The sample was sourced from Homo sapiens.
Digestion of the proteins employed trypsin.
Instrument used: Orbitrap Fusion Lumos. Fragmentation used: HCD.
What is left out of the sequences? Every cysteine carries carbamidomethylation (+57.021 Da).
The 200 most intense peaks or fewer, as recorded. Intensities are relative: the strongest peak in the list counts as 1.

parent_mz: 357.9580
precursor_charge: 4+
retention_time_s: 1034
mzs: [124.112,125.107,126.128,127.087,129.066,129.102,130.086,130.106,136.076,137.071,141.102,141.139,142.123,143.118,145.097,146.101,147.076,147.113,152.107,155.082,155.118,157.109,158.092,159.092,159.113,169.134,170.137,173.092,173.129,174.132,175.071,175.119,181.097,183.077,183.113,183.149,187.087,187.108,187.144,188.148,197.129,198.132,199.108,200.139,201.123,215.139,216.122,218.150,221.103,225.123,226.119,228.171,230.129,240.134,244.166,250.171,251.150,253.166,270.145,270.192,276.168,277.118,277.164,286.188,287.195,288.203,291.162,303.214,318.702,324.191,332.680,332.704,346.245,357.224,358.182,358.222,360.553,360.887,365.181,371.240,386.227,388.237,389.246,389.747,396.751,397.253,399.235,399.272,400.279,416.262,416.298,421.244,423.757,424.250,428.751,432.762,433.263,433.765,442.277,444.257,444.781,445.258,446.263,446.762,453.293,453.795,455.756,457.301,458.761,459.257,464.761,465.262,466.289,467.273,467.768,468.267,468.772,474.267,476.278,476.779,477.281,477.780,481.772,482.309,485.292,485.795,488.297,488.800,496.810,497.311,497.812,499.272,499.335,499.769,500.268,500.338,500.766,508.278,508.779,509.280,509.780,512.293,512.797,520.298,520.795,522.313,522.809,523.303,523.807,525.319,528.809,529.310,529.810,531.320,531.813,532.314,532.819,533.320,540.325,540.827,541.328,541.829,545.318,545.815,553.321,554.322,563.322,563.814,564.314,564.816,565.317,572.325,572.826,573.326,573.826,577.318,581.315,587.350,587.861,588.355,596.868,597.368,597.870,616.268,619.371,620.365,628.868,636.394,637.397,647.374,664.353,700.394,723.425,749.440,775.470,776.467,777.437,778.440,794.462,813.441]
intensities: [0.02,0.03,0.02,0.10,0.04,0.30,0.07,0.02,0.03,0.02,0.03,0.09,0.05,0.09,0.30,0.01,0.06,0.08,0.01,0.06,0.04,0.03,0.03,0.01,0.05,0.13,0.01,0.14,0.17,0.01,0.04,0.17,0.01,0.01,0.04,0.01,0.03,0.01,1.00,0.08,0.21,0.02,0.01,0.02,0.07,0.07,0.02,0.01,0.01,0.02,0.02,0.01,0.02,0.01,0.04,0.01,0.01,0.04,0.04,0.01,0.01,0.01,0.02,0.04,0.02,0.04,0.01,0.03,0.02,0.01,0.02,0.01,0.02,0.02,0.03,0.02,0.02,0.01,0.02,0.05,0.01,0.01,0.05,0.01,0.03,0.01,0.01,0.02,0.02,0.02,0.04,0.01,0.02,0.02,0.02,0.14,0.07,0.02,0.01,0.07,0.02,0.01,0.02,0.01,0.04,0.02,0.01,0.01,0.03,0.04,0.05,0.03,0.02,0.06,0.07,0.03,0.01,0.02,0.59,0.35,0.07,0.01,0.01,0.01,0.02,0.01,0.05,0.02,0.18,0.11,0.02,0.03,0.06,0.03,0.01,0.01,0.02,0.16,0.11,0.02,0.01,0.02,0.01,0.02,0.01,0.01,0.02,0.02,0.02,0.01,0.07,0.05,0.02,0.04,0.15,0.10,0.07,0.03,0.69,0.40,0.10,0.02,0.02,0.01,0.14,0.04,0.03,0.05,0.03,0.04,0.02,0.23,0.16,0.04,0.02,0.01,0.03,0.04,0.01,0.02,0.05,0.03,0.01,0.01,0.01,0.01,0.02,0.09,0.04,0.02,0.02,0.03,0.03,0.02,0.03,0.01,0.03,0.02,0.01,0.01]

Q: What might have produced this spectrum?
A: {"ATLSSIRHM[+15.9949]IRK": "99%"}

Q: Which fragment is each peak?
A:
* 540.325 = y9-CH4SO++
* 540.827 = y9-CH4SO++ isotope
* 145.097 = a2
* 129.102 = y1-H2O
* 572.325 = y9++
* 496.810 = y8-CH4SO++
* 572.826 = y9++ isotope
* 173.092 = b2
* 497.311 = y8-CH4SO++ isotope
* 541.328 = y9-CH4SO++ 2nd isotope
* 636.394 = y5-CH4SO
* 147.113 = y1
* 528.809 = y8++
* 130.086 = y1-NH3
* 499.335 = y4-CH4SO
* 155.082 = b2-H2O
* 596.868 = y10-CH4SO++
* 529.310 = y8++ isotope
* 286.188 = y2-NH3
* 573.326 = y9++ 2nd isotope
* 416.298 = y3
* 453.293 = y7-CH4SO++
* 637.397 = y5-CH4SO isotope
* 303.214 = y2
* 597.368 = y10-CH4SO++ isotope
* 563.322 = y9-H2O++
* 700.394 = y5
* 396.751 = y6-CH4SO++
* 485.292 = y7++
* 541.829 = y9-CH4SO++ 3rd isotope
* 573.826 = y9++ 3rd isotope
* 453.795 = y7-CH4SO++ isotope
* 497.812 = y8-CH4SO++ 2nd isotope
* 200.139 = y3-NH3++
* 529.810 = y8++ 2nd isotope
* 130.106 = y1-H2O isotope
* 628.868 = y10++
* 399.272 = y3-NH3
* 428.751 = y6++
* 520.298 = y8-NH3++
* 485.795 = y7++ isotope
* 146.101 = a2 isotope
* 597.870 = y10-CH4SO++ 2nd isotope
* 500.338 = y4-CH4SO isotope
* 397.253 = y6-CH4SO++ isotope
* 520.795 = y8-NH3++ isotope

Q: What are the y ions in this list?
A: y1, y2, y3, y5, y6, y7, y8, y9 and y10.

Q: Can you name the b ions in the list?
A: b2.

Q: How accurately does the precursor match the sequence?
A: From the calculated m/z, 357.9581, an error of -0.1 ppm follows.

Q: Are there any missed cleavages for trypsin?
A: The sequence shows 2: after R7 and R11.